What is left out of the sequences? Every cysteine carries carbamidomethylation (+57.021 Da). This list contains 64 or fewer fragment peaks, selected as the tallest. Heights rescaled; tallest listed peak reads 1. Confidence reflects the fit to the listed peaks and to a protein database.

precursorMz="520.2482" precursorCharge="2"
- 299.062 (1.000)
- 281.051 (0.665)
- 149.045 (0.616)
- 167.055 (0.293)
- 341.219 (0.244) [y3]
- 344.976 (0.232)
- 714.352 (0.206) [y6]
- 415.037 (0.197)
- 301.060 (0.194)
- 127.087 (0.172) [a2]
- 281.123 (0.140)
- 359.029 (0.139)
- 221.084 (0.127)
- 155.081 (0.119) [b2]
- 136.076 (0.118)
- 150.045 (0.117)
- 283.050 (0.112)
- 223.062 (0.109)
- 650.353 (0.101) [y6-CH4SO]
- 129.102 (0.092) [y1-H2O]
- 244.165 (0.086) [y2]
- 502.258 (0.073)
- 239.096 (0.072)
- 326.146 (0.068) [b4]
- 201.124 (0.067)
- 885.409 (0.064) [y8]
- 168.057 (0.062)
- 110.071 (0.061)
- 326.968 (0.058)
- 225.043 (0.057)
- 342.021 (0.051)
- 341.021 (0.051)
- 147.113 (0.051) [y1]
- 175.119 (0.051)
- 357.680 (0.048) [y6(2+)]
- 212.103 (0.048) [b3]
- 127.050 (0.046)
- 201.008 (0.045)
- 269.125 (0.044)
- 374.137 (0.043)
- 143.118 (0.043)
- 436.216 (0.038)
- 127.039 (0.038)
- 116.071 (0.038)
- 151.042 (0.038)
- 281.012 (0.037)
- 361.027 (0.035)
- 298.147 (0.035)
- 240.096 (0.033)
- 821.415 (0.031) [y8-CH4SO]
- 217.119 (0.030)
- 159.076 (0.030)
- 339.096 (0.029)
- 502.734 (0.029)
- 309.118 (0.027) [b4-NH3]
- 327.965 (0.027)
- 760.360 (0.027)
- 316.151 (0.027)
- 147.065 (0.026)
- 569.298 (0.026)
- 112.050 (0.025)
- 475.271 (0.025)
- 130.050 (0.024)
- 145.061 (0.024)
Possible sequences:
#1 GPGNPM(ox)EPPK | very strong
Chemical formula: C44H70N12O15S
Bonds covered: 6 of 9
Observed mass: 1038.482 Da
Stretches of unproven order: G1-P2, P5-E7

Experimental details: Digest: trypsin. Mass spectrometer: Orbitrap Exploris 240. Fragmentation method: HCD.